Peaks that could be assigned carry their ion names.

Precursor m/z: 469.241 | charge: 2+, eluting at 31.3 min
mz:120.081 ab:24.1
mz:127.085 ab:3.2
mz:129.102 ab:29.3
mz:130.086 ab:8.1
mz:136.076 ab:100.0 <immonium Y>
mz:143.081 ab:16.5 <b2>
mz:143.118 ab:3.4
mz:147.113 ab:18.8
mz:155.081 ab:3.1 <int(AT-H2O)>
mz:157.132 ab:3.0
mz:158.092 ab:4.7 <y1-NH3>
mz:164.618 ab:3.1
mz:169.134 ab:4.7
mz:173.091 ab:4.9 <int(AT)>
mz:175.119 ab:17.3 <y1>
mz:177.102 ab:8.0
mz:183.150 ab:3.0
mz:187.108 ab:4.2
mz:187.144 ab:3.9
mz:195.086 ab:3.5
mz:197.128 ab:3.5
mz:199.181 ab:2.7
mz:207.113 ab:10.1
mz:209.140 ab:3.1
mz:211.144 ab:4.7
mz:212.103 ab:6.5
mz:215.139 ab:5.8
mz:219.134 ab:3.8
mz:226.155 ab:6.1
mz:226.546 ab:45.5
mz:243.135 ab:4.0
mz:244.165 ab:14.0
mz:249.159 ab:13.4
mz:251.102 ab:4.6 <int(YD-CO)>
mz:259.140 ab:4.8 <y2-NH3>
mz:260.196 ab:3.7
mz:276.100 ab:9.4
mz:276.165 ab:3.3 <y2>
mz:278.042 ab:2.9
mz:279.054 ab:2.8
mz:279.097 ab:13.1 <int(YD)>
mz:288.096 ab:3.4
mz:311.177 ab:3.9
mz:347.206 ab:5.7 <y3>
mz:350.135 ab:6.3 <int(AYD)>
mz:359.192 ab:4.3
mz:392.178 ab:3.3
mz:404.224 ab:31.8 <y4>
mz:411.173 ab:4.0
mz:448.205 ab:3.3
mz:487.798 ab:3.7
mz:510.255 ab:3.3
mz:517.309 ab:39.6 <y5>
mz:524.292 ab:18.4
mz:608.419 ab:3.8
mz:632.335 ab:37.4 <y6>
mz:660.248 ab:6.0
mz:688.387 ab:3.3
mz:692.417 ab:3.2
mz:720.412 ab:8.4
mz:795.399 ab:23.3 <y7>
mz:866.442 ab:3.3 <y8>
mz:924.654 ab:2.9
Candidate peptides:
- AAYDLGATR: firm
PTMs: none | Intensity explained: 49% | Backbone bonds with an ion: 8 of 8 | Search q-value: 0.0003 | Source protein: ABC transporter permease (CBS1_08985, A0ABX5QTG9) | Precursor neutral mass: 936.467 Da | Order not shown by the fragments: none

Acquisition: organism=Fervidobacterium changbaicum. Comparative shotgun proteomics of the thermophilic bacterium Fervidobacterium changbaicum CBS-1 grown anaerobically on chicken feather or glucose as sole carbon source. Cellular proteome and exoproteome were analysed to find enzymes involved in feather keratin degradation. Recorded for this sample: strain: CBS-1; genome: CP026721. Digest: trypsin. Instrument used: Orbitrap Exploris 480.